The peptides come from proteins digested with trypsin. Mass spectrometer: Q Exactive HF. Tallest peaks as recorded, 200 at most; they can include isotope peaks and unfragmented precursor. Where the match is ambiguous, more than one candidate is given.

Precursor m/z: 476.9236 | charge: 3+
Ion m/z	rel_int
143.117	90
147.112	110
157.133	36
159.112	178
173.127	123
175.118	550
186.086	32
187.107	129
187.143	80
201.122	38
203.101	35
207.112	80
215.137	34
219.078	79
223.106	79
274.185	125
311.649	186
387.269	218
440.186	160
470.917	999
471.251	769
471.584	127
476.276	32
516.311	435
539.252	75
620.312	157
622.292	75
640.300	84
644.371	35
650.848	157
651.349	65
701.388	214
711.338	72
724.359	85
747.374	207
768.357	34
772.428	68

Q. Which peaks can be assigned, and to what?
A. precursor-H2O+++ 470.917, precursor-H2O+++ isotope 471.251, y1 175.118, y4 516.311, y3 387.269, y6 701.388, b4-NH3 440.186, y12++ 650.848, precursor-H2O+++ 2nd isotope 471.584, y2 274.185, VT-CO internal 173.127, b6-NH3 640.300, b5-NH3 539.252, b7-NH3 711.338, y7 772.428, y12++ isotope 651.349, VT internal 201.122, y5 644.371, b8-NH3 768.357, b2 186.086

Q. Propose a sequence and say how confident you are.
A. {"QGDRVTAGQELVR": 0.99}

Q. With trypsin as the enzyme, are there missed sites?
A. 1 altogether: after R4.

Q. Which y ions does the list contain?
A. y1, y2, y3, y4, y5, y6, y7 and y12.

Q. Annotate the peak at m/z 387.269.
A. What appears at m/z 387.269 is y3, namely the last 3 residues (LVR), charge 1+.

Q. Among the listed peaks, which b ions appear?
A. b2.